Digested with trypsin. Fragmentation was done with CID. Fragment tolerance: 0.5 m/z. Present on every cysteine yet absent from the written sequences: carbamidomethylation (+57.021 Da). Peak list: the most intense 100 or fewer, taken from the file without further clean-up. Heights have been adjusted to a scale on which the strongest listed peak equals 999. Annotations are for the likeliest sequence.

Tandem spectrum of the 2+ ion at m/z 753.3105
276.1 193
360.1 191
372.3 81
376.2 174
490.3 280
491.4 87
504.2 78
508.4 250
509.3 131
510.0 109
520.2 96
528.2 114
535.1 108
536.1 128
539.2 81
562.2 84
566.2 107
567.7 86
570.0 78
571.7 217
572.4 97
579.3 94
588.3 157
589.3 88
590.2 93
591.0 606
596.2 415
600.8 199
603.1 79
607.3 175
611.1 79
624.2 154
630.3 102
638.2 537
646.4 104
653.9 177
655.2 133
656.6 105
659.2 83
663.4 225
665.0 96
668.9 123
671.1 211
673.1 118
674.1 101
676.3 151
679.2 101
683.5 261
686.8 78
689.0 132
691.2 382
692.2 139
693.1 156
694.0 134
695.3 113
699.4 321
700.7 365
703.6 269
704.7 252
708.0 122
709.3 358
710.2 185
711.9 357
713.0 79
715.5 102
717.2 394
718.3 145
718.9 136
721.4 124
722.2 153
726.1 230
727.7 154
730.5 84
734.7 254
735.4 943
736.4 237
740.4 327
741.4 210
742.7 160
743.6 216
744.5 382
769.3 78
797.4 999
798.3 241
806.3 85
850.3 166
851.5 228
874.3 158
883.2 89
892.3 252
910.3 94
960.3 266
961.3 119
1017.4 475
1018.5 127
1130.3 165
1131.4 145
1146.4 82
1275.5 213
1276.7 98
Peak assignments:
797.4 y9
638.2 y13²⁺
1017.4 y11
596.2 y6
744.5 parent-H2O²⁺
691.2 b6-H2O
709.3 b6
740.4 y8
960.3 y10
892.3 b9-H2O
798.3 y9 isotope
1275.5 y13
360.1 b3
710.2 b6 isotope
376.2 y4
1130.3 b11
1131.4 b11 isotope
692.2 b6-H2O isotope
1018.5 y11 isotope
961.3 y10 isotope
528.2 b5-H2O
1276.7 y13 isotope
579.3 y6-NH3
910.3 b9
1146.4 y12
539.2 y5
Possible sequences:
#1 TEEEGYGGSGYGSGR (confidence 99%)
Chemical formula: C61H88N18O27
Precursor error: -0.1 ppm
Backbone bonds with an ion: 9 of 14
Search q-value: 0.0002